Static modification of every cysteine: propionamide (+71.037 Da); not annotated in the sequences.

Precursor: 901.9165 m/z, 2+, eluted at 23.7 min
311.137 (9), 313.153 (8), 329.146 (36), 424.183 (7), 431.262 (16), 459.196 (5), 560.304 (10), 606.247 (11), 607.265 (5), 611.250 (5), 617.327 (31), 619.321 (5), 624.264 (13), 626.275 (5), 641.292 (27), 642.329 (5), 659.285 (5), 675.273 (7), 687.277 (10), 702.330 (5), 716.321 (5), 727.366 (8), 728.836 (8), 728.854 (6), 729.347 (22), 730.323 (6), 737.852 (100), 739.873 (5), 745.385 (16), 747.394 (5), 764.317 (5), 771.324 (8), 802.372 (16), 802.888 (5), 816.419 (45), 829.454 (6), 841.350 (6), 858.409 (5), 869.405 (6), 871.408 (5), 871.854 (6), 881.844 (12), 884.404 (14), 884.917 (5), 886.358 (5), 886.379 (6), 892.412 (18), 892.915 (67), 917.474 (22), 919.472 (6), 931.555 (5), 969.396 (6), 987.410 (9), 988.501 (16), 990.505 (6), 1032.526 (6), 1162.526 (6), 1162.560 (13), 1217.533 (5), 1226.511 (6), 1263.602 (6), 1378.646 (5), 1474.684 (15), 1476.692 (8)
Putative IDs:
* QAEPNTCATAQGEGNIK (prob. 99%)
Cleavages seen: 11 of 16; Protein's organism: Homo sapiens; Measured neutral mass: 1801.818 Da; Cleavage: one end was not made by the enzyme; Order taken from the database: Q1-A2, P4-N5, G14-K17
Annotated peaks: 311.137 b3-H2O | 313.153 int PNT | 329.146 b3 | 431.262 y4 | 560.304 y5 | 617.327 y6 | 624.264 b6-NH3 | 641.292 b6 | 659.285 int PNTCAT | 727.366 y7-H2O | 728.854 y14-H2O 2+ | 729.347 y14-NH3 2+ | 737.852 y14 2+ | 745.385 y7 | 802.372 y15 2+ | 816.419 y8 | 886.379 b8 | 892.915 parent-H2O 2+ | 917.474 y9 | 969.396 b9-H2O | 987.410 b9 | 988.501 y10 | 1162.560 y11 | 1226.511 b12-NH3 | 1263.602 y12 | 1474.684 y14

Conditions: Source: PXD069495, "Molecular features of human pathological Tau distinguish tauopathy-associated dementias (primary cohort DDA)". Sampled organism(s): Homo sapiens. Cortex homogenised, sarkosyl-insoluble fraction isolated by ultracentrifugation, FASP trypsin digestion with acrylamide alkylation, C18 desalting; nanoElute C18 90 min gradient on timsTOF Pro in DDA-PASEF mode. Recorded for this sample: material: cerebral cortex; clinical group: chronic traumatic encephalopathy; extract: sarkosyl-insoluble fraction. Digestion enzyme: trypsin. Mass spectrometer used: timsTOF Pro.